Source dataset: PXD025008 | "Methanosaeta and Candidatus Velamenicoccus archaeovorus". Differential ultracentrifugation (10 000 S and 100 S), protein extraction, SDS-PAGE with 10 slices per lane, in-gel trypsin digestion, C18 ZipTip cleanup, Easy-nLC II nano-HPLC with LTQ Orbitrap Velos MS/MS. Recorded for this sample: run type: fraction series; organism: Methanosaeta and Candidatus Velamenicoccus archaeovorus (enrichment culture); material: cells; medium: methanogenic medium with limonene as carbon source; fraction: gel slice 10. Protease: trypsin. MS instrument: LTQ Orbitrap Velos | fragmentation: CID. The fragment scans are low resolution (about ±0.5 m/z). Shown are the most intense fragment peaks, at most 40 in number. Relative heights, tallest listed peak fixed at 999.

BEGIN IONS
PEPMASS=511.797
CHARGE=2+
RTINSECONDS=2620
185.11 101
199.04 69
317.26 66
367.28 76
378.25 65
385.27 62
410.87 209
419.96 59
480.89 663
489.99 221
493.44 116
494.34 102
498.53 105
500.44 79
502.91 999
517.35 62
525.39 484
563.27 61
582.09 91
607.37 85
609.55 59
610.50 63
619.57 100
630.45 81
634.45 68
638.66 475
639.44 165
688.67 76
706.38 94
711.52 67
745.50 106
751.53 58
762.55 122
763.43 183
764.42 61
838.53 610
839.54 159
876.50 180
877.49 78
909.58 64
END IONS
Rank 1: IASLIFSSGK
Assignment confidence: 99%
Modified residues: none | Share of listed intensity explained: 57% | Cleavages seen: 7 of 9 | Measured neutral mass: 1021.579 Da
Fragment ions:
m/z 185.11: b2
m/z 367.28: b4-H2O
m/z 378.25: y4
m/z 385.27: b4
m/z 410.87: y8-H2O^2
m/z 419.96: y8^2
m/z 498.53: b5
m/z 502.91: parent-H2O^2
m/z 525.39: y5
m/z 638.66: y6
m/z 751.53: y7
m/z 838.53: y8
m/z 839.54: y8 13C
m/z 876.50: b9
m/z 877.49: b9 13C
m/z 909.58: y9